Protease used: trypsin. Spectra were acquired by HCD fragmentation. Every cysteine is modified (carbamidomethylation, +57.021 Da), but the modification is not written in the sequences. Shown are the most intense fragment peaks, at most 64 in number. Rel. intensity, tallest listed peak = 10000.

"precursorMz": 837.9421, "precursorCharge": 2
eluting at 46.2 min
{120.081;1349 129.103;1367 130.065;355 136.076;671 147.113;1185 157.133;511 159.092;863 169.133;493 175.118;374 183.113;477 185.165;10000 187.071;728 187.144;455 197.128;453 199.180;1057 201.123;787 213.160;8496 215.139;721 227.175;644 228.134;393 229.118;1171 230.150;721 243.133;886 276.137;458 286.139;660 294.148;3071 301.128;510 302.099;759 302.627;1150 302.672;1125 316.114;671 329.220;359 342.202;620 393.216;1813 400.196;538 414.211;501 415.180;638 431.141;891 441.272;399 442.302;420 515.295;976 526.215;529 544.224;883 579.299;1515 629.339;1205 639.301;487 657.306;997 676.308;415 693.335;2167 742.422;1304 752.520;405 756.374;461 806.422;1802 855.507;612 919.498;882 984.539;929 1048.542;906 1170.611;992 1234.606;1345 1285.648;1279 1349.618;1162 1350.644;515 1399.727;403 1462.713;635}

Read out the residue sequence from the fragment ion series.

The precursor ion at m/z 837.9421 carries charge 2+, so its neutral mass is 1673.870 Da.

y series, C-terminal residue first, counted from water plus a proton (19.018):
y1 147.113: +128.095 = K
y2 294.148: +147.035 = M(+15.99)
y3 393.216: +99.068 = V
y4 579.299: +186.083 = W
y5 693.335: +114.036 = N
y6 806.422: +113.087 = L/I
y7 919.498: +113.076 = L/I
y8 1048.542: +129.044 = E
y ion 1234.606: +186.064 = a gap that could be W, or A + D, or E + G
y ion 1349.618: +115.012 = D
y ion 1462.713: +113.095 = L/I
The whole peptide (MH+) lies 212.16 above the last y ion, matching a gap that could be L/I + V

The b series goes from the N-terminus, and its starting value is a proton (1.007):
b2 213.160: +212.153 = a gap that could be L/I + V
b4 441.272: +228.112 = a gap that could be D + L/I, or E + V, or M + P
b ion 756.374: +315.102 = a gap that could be E + W

Together the steps give [gap 212.153]LD[gap 186.064]ELLNWVM[+15.9949]K, with each open stretch written as its mass. Each L may be isoleucine.

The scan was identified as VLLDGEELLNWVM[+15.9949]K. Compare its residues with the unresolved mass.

212.153 = VL (calculated 212.152)
186.064 = GE (calculated 186.064)
Peptide mass: 1673.870 Da (calculated).

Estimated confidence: firm
Annotation: {"y1-H2O+": 129.103, "y1+": 147.113, "imm. W": 159.092, "a2+": 185.165, "GE internal": 187.071, "LL-CO internal": 199.180, "LD-CO internal": 201.123, "b2+": 213.160, "EL-CO internal": 215.139, "LL internal": 227.175, "LN internal": 228.134, "LD internal": 229.118, "y2-CH4SO+": 230.150, "EL internal": 243.133, "y2-H2O+": 276.137, "LDG internal": 286.139, "y2+": 294.148, "NW internal": 301.128, "DGE internal": 302.099, "GEE internal": 316.114, "y3-CH4SO+": 329.220, "LLD internal": 342.202, "y3+": 393.216, "NWV internal": 400.196, "LNW internal": 414.211, "LDGE internal": 415.180, "DGEE internal": 431.141, "b4+": 441.272, "y4-CH4SO+": 515.295, "y4+": 579.299, "y5-CH4SO+": 629.339, "y5-NH3+": 676.308, "y5+": 693.335, "y6-CH4SO+": 742.422, "b7+": 756.374, "y6+": 806.422, "y7-CH4SO+": 855.507, "y7+": 919.498, "y8+": 1048.542, "y10-CH4SO+": 1170.611, "y10+": 1234.606, "y11+": 1349.618, "y12+": 1462.713}